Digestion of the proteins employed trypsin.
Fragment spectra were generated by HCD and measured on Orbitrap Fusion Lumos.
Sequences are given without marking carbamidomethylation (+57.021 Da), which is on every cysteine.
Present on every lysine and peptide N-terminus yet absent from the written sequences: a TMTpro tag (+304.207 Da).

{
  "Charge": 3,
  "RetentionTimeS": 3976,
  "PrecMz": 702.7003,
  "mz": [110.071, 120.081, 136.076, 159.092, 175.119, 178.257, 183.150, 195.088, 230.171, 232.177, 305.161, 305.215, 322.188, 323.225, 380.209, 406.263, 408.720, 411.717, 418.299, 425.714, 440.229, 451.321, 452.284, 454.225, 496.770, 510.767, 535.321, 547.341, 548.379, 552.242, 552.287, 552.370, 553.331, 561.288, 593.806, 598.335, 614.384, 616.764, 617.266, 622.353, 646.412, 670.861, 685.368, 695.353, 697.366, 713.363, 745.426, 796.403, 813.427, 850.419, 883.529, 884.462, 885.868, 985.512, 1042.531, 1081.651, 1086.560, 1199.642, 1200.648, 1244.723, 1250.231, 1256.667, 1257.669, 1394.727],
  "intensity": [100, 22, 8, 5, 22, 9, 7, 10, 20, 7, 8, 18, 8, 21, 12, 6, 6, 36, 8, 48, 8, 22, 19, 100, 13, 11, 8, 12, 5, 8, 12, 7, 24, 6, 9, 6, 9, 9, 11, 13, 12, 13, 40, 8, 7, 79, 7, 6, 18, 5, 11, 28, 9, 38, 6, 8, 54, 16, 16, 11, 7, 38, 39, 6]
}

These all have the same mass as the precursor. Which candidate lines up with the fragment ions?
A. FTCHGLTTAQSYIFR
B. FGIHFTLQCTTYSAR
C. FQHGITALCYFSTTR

A, sequence FTCHGLTTAQSYIFR. A count of matched b and y ions gives 19 for A, 2 for B and 3 for C.

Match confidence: very high, 99%
Matched peaks: [(110.071, "H immonium"), (120.081, "F immonium"), (136.076, "Y immonium"), (175.119, "y1"), (195.088, "HG internal"), (305.161, "y2-NH3"), (305.215, "cleaved tag"), (322.188, "y2"), (425.714, "b4²⁺"), (452.284, "b1"), (454.225, "b5²⁺"), (510.767, "b6²⁺"), (535.321, "b2-H2O"), (552.287, "b7-H2O²⁺"), (553.331, "b2"), (561.288, "b7²⁺"), (598.335, "y4"), (685.368, "y5"), (695.353, "b3-H2O"), (697.366, "y12²⁺"), (713.363, "b3"), (796.403, "y6-NH3"), (813.427, "y6"), (850.419, "b4"), (884.462, "y7"), (985.512, "y8"), (1086.560, "y9"), (1199.642, "y10"), (1200.648, "y10 M+1"), (1256.667, "y11"), (1257.669, "y11 M+1")]